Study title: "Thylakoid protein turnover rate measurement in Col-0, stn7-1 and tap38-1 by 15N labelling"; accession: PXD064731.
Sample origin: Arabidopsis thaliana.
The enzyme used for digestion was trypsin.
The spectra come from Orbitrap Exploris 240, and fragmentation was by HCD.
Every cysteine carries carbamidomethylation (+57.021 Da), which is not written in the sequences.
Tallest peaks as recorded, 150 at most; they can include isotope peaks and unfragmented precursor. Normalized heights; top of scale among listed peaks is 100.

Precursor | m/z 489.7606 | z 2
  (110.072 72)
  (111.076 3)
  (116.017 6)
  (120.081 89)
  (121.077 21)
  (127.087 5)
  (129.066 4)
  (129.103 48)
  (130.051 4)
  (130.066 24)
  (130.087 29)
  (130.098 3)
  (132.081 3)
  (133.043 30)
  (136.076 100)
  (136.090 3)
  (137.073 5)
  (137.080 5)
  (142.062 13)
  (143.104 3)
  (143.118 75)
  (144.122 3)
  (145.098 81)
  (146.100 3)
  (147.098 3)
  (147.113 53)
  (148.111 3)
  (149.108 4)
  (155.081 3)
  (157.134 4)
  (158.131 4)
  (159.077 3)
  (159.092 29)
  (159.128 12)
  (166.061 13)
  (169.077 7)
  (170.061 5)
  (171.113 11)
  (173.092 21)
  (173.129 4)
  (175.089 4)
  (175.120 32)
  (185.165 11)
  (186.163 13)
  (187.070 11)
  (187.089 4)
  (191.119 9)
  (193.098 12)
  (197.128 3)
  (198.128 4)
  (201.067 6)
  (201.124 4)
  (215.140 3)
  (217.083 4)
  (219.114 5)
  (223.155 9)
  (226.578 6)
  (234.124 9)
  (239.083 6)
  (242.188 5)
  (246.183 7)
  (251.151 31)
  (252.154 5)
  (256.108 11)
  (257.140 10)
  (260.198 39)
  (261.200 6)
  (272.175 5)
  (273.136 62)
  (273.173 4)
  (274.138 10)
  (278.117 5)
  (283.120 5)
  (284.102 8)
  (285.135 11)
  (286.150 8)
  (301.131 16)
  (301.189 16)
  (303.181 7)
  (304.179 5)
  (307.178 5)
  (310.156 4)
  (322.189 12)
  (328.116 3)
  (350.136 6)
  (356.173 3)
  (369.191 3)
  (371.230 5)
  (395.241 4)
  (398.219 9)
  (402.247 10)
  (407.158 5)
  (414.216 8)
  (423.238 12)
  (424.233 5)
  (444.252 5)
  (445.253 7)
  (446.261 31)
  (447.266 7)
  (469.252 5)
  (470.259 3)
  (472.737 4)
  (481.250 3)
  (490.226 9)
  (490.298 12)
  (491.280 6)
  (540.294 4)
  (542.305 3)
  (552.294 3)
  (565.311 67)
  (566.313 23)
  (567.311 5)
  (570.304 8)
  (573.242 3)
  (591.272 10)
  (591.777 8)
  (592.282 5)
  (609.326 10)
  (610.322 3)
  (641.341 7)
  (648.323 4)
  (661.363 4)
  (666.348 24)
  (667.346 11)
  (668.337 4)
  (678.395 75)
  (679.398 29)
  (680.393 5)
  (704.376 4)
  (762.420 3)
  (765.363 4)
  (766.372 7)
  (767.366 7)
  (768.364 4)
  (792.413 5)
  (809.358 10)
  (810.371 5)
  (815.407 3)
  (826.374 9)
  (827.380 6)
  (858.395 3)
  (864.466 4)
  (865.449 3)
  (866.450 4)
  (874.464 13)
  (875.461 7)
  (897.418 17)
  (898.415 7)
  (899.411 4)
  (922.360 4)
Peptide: NWIYVQR
Assignment confidence: very strong, 99%
Share of listed intensity explained: 27%; Backbone bonds with an ion: 5 of 6; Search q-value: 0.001; From protein: DNA-directed RNA polymerase subunit beta'' (rpoC2, P56764); Observed mass: 977.507 Da; Residues the ladder does not order: N1-W2
Annotation: 136.076 [imm Y], 678.395 [y5], 565.311 [y4], 273.136 [a2], 175.120 [y1], 679.398 [y5 iso1], 159.092 [imm W], 566.313 [y4 iso1], 301.131 [b2], 274.138 [a2 iso1], 402.247 [y3], 286.150 [y2-NH3], 414.216 [b3], 284.102 [b2-NH3], 303.181 [y2], 283.120 [b2-H2O], 137.080 [imm Y iso1], 567.311 [y4 iso2], 661.363 [y5-NH3], 481.250 [p-NH3^2+]